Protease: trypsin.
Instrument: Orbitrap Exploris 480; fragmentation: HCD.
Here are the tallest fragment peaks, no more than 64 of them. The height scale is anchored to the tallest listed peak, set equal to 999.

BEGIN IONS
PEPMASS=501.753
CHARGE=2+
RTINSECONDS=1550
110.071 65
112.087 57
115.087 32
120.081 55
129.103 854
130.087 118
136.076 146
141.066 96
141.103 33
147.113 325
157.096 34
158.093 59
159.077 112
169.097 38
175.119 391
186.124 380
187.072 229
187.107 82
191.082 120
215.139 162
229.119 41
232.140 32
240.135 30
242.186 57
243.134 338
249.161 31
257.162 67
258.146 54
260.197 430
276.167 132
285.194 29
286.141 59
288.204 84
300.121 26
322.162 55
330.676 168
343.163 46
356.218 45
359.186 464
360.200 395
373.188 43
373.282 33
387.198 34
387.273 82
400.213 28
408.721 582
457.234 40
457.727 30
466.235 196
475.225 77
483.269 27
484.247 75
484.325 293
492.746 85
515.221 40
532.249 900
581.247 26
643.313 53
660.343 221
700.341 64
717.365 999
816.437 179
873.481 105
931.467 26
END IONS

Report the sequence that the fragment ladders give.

Neutral precursor mass: 1001.491 Da, from m/z 501.753 at charge 2+.

y series, C-terminal end first, starting from the mass of water plus a proton (19.018):
y1 175.119: +156.101 = R
y3 360.200: +185.081 = maybe A + N, or G + Q; order not shown
y4 475.225: +115.025 = D
y5 532.249: +57.024 = G
y6 660.343: +128.094 = K
y7 717.365: +57.022 = G
y8 816.437: +99.072 = V
y9 931.467: +115.030 = D
MH+ - last y ion: 71.03 = A

b ions, from the N-terminus, starting at a proton (1.007):
b? 187.072: +186.065 = maybe W, or A + D, or E + G; order not shown
b? 286.141: +99.069 = V
b? 343.163: +57.022 = G

What the steps support is ADVGKGD(185.081 Da)R; they leave the rest open.

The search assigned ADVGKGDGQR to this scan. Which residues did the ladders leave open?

Gap 185.081 -> GQ (185.080)
Whole peptide: calculated 1001.489 Da, measured 1001.491.

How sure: firm, 99%
Assignments:
717.365,y7
532.249,y5
129.103,int VG-CO
408.721,y8++
359.186,y7++
360.200,y3
175.119,y1
186.124,int GK
187.072,b2
660.343,y6
466.235,y9++
816.437,y8
330.676,y6++
159.077,a2
492.746,p-H2O++
475.225,y4
700.341,y7-NH3
286.141,b3
158.093,y1-NH3
112.087,imm R-NH3
258.146,a3
343.163,b4
457.234,y9-H2O++
515.221,y5-NH3
157.096,int VG
285.194,int VGK
931.467,y9